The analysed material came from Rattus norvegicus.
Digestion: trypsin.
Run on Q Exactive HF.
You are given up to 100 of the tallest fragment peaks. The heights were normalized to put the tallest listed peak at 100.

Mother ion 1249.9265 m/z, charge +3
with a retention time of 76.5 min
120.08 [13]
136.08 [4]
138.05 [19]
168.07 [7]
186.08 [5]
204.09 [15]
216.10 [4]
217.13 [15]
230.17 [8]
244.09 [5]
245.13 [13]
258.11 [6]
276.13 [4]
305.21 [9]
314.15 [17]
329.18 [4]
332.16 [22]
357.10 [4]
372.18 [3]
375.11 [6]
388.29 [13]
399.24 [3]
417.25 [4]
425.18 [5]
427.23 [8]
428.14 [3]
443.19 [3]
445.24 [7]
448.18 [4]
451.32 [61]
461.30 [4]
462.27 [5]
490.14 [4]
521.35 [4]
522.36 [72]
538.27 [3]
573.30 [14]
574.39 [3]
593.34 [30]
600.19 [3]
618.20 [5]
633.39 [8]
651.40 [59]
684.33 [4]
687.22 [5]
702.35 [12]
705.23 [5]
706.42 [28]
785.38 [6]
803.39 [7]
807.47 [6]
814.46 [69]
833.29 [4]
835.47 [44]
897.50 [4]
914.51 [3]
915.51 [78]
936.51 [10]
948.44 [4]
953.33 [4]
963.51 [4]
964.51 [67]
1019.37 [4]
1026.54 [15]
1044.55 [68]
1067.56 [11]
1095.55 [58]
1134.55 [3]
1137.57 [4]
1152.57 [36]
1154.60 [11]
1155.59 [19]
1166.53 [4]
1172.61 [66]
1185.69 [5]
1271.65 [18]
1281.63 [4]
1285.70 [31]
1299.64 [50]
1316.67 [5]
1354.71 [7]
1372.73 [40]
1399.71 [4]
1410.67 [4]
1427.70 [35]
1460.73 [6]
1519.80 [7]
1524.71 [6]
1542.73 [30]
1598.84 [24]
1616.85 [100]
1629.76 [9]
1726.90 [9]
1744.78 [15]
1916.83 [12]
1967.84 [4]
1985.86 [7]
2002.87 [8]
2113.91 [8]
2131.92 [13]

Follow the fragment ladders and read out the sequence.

Neutral precursor mass: 3746.758 Da, from m/z 1249.9265 at charge 3+.

Start at 19.018 (water plus a proton) and follow the y series from the C-terminus:
y1 451.32: +432.30 = K(+304.21)
y2 522.36: +71.04 = A
y3 651.40: +129.04 = E
y4 814.46: +163.06 = Y
y5 915.51: +101.05 = T
y6 1044.55: +129.04 = E
y7 1172.61: +128.06 = Q
y8 1285.70: +113.09 = L/I
y9 1372.73: +87.03 = S
y10 1519.80: +147.07 = F
y11 1616.85: +97.05 = P
Last y ion to whole peptide (MH+): 2130.91 = a gap, left open

Beginning at a proton (1.007), read the b ions from the N-terminus:
b2 593.34: +592.33 = perhaps C(+57.02) + K(+304.21) (order unknown)
b3 706.42: +113.08 = L/I
b4 835.47: +129.05 = E
b5 964.51: +129.04 = E
b6 1095.55: +131.04 = M
b7 1152.57: +57.02 = G
b8 1299.64: +147.07 = F
b9 1427.70: +128.06 = Q
b10 1542.73: +115.03 = D
b11 1629.76: +87.03 = S
b12 1744.78: +115.02 = D
b14 1916.83: +172.05 = perhaps D + G (order unknown)
b16 2131.92: +215.09 = perhaps N + T, or Q + S (order unknown)

Combined: <gap 592.33>LEEMGFQDSD<gap 172.05><gap 215.09>PFSLQETYEAK(+304.21). These steps give only the mass of each gap. Any L could be I.

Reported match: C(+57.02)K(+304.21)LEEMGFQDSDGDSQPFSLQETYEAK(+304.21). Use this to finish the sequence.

- C(+57.02)K(+304.21): calculated 592.333, observed 592.33
- GD: calculated 172.048, observed 172.05
- SQ: calculated 215.091, observed 215.09
Whole peptide: calculated 3746.758 Da, measured 3746.758.

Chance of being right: 0.95
Fragment annotation:
451.32 → y1
522.36 → y2
651.40 → y3
814.46 → y4
915.51 → y5
1044.55 → y6
1172.61 → y7
1285.70 → y8
1372.73 → y9
1519.80 → y10
1616.85 → y11
593.34 → b2
706.42 → b3
835.47 → b4
964.51 → b5
1095.55 → b6
1152.57 → b7
1299.64 → b8
1427.70 → b9
1542.73 → b10
1629.76 → b11
1744.78 → b12
1916.83 → b14
2131.92 → b16
633.39 → y3-H2O
897.50 → y5-H2O
1026.54 → y6-H2O
1154.60 → y7-H2O
1155.59 → y7-NH3
1354.71 → y9-H2O
1598.84 → y11-H2O
1726.90 → y12-H2O
1134.55 → b7-H2O
1281.63 → b8-H2O
1410.67 → b9-NH3
1524.71 → b10-H2O
1985.86 → b15-H2O
2113.91 → b16-H2O
807.47 → a4
936.51 → a5
1067.56 → a6
1271.65 → a8
1399.71 → a9
216.10 → int. SQ
217.13 → int. PF-CO
244.09 → int. QD
245.13 → int. PF
258.11 → int. QE
276.13 → int. FQ
314.15 → int. PFS-H2O
329.18 → int. SLQ
332.16 → int. PFS
375.11 → int. DSDG
445.24 → int. PFSL
448.18 → int. GFQD
573.30 → int. PFSLQ
702.35 → int. PFSLQE
120.08 → imm. F
136.08 → imm. Y
305.21 → cleaved tag